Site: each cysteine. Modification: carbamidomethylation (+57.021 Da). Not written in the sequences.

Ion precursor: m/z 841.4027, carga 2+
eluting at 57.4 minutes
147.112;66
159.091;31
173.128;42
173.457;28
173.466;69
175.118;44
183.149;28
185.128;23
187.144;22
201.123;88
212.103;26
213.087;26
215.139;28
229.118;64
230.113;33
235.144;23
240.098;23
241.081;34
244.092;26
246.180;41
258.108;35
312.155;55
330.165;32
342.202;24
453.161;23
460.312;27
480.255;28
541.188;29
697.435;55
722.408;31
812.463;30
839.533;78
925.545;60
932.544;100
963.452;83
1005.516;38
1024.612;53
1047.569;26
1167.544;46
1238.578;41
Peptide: QEETM[Oxidation]DPIFDTIVK [99%]
PTMs: oxidation on M5
Chemical formula: C73H116N16O27S
Monoisotopic mass: 1680.7917 Da
Error: -0.5 ppm
Cleavages seen: 7 of 13
Assignments: 147.112 (y1); 246.180 (y2); 460.312 (y4); 722.408 (y6); 932.544 (y8); 1047.569 (y9); 258.108 (b2); 240.098 (b2-H2O); 241.081 (b2-NH3); 230.113 (a2); 312.155 (internal-DTI-H2O); 330.165 (internal-DTI)

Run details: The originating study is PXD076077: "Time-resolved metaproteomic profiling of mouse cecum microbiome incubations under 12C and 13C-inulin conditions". Enzyme used for proteolysis: trypsin. Instrument = Orbitrap Fusion; fragmentation = HCD.